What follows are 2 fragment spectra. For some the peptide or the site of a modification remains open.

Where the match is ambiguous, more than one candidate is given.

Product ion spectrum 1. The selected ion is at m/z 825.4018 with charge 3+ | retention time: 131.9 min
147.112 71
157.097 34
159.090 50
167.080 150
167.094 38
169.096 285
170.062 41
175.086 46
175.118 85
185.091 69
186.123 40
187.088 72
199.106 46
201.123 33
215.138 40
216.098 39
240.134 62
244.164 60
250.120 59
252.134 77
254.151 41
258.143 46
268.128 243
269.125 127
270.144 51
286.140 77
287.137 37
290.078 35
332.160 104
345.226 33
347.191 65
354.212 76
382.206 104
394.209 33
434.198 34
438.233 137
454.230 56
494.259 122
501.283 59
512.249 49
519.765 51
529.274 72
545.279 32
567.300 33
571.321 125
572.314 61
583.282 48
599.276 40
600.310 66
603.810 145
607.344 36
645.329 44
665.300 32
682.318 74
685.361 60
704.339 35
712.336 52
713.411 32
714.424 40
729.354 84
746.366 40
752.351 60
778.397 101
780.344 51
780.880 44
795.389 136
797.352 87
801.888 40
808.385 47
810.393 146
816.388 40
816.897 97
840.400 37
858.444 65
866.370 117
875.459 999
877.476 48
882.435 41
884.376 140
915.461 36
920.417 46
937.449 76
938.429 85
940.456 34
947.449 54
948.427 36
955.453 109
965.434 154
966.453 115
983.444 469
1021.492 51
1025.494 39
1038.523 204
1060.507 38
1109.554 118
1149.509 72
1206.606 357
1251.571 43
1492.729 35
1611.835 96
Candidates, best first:
  (cam)-KSFFDDSVPSTPAYPGNLFAEK (0.75)
  K(cam)SFFDDSVPSTPAYPGNLFAEK (0.10)
Same sequence; the site is what is uncertain.
Observed mass: 2473.184 Da
Fragment matches (top candidate): 147.11 = y1, 157.10 = internal-PS-CO, 167.08 = internal-PS-H2O, 169.10 = internal-PA, 185.09 = internal-PS, 186.12 = b1, 199.11 = internal-TP, 252.13 = internal-TPA-H2O, 258.14 = y2-H2O, 268.13 = internal-PST-H2O, 269.13 = internal-PGN, 270.14 = internal-TPA, 286.14 = internal-PST, 332.16 = internal-PAY, 347.19 = y3, 382.21 = internal-PGNL, 438.23 = y8²⁺, 454.23 = internal-PSTPA, 494.26 = y4, 519.77 = y9²⁺, 529.27 = internal-PGNLF, 600.31 = internal-PGNLFA, 603.81 = y11²⁺, 607.34 = y5, 645.33 = y12-H2O²⁺, 682.32 = b5, 797.35 = b6, 866.37 = b7-H2O, 875.46 = y8, 884.38 = b7, 955.45 = a8, 965.43 = b8-H2O, 983.44 = b8, 1021.49 = y9-NH3, 1038.52 = y9, 1109.55 = y10, 1149.51 = b10-H2O, 1206.61 = y11

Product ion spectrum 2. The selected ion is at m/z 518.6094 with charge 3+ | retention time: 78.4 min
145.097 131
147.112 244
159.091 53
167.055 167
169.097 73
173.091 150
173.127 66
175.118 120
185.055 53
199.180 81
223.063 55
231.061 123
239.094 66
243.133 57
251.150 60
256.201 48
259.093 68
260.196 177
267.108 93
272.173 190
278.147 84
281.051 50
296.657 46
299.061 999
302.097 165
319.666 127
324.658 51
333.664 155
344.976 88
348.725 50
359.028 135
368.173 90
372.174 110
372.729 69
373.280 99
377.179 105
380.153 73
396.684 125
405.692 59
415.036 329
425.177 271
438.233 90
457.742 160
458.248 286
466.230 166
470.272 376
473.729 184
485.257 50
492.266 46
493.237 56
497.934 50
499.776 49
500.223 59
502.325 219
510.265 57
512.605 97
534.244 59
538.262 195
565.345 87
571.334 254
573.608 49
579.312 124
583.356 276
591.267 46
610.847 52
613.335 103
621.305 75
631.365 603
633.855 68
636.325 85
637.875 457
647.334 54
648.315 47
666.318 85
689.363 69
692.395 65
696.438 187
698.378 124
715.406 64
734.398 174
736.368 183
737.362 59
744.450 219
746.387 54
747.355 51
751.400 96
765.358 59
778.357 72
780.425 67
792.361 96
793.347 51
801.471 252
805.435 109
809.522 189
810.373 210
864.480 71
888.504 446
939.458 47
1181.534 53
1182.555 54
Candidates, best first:
  (cam)-TEHIQSGLEELIK (0.75)
  TE(cam)HIQSGLEELIK (0.05)
Same sequence; the site is what is uncertain.
Observed mass: 1552.806 Da
Fragment matches (top candidate): 147.11 = y1, 260.20 = y2, 324.66 = b5-H2O²⁺, 333.66 = b5²⁺, 368.17 = b6-H2O²⁺, 372.17 = internal-LEE, 372.73 = y6²⁺, 373.28 = y3, 377.18 = b6²⁺, 396.68 = b7-H2O²⁺, 405.69 = b7²⁺, 425.18 = b3, 485.26 = internal-LEEL, 499.78 = y9-H2O²⁺, 502.33 = y4, 510.27 = a4, 512.61 = parent-H2O³⁺, 538.26 = b4, 591.27 = b10²⁺, 631.37 = y5, 633.86 = y11²⁺, 648.32 = b5-H2O, 666.32 = b5, 689.36 = y12-H2O²⁺, 698.38 = y12²⁺, 744.45 = y6, 792.36 = b7-H2O, 793.35 = b7-NH3, 801.47 = y7, 810.37 = b7, 888.50 = y8, 1181.53 = b10

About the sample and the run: Sample species: Arabidopsis thaliana. Protein digestion was performed with trypsin.